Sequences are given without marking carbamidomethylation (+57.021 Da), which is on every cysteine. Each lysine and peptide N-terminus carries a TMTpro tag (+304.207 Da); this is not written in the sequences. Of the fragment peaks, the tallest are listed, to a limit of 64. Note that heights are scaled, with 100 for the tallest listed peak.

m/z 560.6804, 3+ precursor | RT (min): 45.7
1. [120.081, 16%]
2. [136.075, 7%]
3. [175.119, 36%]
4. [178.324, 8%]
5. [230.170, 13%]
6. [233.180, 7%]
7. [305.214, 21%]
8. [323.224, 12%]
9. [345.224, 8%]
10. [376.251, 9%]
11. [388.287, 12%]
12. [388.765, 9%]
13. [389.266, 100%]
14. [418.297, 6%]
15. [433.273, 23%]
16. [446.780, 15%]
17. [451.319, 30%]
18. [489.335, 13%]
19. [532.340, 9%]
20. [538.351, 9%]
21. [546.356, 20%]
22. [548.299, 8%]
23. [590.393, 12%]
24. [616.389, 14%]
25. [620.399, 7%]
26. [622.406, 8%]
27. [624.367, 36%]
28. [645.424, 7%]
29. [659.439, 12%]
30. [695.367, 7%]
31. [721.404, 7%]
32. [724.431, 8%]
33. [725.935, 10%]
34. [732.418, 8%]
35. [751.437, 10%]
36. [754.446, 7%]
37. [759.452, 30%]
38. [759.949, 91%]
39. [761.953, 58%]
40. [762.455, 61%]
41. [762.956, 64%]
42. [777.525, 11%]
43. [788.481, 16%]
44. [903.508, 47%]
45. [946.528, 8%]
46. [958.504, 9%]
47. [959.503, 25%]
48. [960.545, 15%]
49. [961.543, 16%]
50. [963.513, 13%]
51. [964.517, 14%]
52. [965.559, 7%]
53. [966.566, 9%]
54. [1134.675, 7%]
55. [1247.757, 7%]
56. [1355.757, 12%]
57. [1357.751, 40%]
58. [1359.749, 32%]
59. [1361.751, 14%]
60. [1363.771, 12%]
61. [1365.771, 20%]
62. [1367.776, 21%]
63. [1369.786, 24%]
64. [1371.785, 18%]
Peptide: QLLEDGIRK - firm
Mods: only the fixed ones; Elemental formula: C62[13C]14H132N16[15N]4O21; Calculated monoisotopic mass: 1679.0227 Da; Share of listed intensity explained: 26%; Bond coverage: 6 of 8; Taxon: Homo sapiens; Residues the ladder does not order: G6-R8
Identified fragments: 305.21 intact tag, 389.27 y4++, 433.27 b1, 446.78 y5++, 451.32 y1, 546.36 b2, 590.39 y2-NH3, 659.44 b3, 777.53 y4, 788.48 b4, 903.51 b5, 1134.68 y7, 1247.76 y8

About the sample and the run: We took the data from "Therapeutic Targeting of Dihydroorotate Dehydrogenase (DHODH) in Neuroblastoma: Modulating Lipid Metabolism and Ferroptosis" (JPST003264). The sample under study is from Homo sapiens. Experimental condition: strain: SK-N-BE(2)C; material: cells; medium: DMEM with 10% fetal bovine serum; mixed conditions: Regorafenib vs DMSO vehicle, DHODH shRNA knockdown vs LacZ control; fraction: fraction 7. Proteolysis: trypsin. Instrument used: Orbitrap Fusion Lumos. Fragmentation used: HCD.